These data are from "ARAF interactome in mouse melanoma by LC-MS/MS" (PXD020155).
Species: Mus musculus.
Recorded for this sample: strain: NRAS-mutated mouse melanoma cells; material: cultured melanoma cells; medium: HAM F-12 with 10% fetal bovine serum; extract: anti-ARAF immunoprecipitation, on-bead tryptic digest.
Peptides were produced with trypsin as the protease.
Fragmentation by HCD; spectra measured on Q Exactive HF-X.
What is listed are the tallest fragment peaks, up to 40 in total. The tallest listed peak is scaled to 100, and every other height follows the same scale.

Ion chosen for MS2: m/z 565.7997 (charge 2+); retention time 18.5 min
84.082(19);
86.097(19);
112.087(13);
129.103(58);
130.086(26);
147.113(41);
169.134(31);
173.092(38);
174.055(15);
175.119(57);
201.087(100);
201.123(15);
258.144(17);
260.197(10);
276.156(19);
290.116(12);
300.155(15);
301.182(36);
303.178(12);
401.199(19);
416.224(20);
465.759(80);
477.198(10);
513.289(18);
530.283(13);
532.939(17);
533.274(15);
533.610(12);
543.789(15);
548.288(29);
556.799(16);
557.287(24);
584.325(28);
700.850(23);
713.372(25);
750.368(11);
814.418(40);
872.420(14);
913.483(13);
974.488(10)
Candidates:
1. AEVTEAARQR, 99%
Mods: none | Chemical formula: C45H79N17O17 | Intensity explained: 58% | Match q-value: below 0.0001 | Protein match: Plectin (Plec, Q9QXS1) | Residues the ladder does not order: A6-R8
What each peak is: imm R-NH3 112.087; a2 173.092; y1 175.119; b2 201.087; int(VT) 201.123; b3 300.155; y5^2+ 301.182; y2 303.178; b4 401.199; y7^2+ 416.224; y8^2+ 465.759; y4-NH3 513.289; y9^2+ 530.283; prec-H2O^2+ 556.799; prec-NH3^2+ 557.287; y5-NH3 584.325; y6-NH3 713.372; y7-NH3 814.418; y8-NH3 913.483